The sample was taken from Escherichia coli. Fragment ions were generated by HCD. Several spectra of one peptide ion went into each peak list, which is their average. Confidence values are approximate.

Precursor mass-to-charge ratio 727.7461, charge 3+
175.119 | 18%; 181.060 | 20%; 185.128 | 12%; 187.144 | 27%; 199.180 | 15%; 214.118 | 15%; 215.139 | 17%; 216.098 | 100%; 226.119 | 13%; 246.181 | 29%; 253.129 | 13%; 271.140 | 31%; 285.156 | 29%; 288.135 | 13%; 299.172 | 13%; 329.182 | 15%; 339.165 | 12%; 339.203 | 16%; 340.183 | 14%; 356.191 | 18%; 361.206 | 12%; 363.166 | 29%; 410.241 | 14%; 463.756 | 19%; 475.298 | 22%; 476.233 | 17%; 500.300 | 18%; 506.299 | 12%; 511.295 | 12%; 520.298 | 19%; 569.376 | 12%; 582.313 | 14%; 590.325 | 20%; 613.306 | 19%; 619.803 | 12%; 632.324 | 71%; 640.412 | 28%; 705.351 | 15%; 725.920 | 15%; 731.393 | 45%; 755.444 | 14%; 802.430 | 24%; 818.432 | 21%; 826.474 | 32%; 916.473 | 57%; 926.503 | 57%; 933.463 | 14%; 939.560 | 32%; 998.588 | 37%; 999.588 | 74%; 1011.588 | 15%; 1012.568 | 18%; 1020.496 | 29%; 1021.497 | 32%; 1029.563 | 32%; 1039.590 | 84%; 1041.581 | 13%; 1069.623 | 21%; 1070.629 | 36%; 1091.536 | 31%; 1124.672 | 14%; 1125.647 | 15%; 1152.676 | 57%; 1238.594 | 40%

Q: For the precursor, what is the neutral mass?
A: The expression (m/z − 1.00728) × 3 evaluates to 2180.216 Da.

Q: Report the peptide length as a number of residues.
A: A total of 21 residues.

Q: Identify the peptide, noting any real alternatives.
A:
- TLLNRAEGALLINAVGVDDVK | 99%

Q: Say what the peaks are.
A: y2 +VK (246.181), y3 +D (361.206), y4 +D (476.233), y6 +GV (632.324), y7 +V (731.393), y8 +A (802.430), y9 +N (916.473), y10 +I (1029.563), b2 +TL (215.139), b9 (926.503), b9²⁺ (463.756), b10 +L (1039.590), b10²⁺ (520.298), b11 +L (1152.676), b14²⁺ +INA (725.920), b10-H2O²⁺ (511.295), a2 (187.144), a10 (1011.588), a11 (1124.672), internal-NAV (285.156), internal-INA (299.172)

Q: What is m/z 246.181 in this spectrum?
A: The peak at m/z 246.181 comes from y2, that is, the last 2 residues (VK), charge 1+.